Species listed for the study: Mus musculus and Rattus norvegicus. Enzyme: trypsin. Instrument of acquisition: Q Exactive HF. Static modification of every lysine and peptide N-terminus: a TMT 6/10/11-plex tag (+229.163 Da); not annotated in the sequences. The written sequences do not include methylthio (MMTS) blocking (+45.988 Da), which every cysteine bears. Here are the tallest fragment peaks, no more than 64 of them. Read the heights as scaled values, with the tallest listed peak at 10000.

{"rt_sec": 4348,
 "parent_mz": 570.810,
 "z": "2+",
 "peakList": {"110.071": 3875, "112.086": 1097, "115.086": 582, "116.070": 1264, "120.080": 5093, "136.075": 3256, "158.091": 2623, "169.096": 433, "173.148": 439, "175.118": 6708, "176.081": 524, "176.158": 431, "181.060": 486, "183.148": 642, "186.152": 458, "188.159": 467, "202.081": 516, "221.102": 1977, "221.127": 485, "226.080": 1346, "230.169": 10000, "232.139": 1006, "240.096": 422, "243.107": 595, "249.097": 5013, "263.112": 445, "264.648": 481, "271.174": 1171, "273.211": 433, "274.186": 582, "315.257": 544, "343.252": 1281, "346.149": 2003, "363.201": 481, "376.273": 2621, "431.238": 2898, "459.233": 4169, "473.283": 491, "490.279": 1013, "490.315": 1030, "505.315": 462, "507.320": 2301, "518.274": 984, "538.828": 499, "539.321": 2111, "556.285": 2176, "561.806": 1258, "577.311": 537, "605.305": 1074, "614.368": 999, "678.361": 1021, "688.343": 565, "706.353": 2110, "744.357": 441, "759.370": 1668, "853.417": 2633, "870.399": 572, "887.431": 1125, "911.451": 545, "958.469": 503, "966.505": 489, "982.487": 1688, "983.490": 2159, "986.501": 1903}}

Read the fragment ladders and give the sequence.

Precursor: m/z 570.810; charge: 2+; neutral mass: 1139.605 Da.

Stepping through the b ions from the N-terminus, beginning from a proton (1.007):
b2 431.238: +430.231 = a gap consistent with N + S, after taking off the terminal +229.16
b3 518.274: +87.036 = S
b4 605.305: +87.031 = S
b5 706.353: +101.048 = T
b6 853.417: +147.064 = F
b7 966.505: +113.088 = L/I
(MH+ - H2O) less the final b ion: 156.10 = R

Combined: {430.231}SSTFLR. These steps give only the mass of each gap. Any L could be I.

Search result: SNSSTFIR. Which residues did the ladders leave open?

(tmt)-SN weighs 430.238, for the gap of 430.231.
Peptide mass: 1139.614 Da (calculated).

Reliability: almost certain
Peak assignments: 112.086 -> immonium R-NH3, 120.080 -> immonium F, 158.091 -> y1-NH3, 175.118 -> y1, 230.169 -> cleaved tag, 271.174 -> y2-NH3, 431.238 -> b2, 490.279 -> a3, 518.274 -> b3, 561.806 -> parent-H2O(2+), 577.311 -> a4, 605.305 -> b4, 678.361 -> a5, 688.343 -> b5-H2O, 706.353 -> b5, 853.417 -> b6, 966.505 -> b7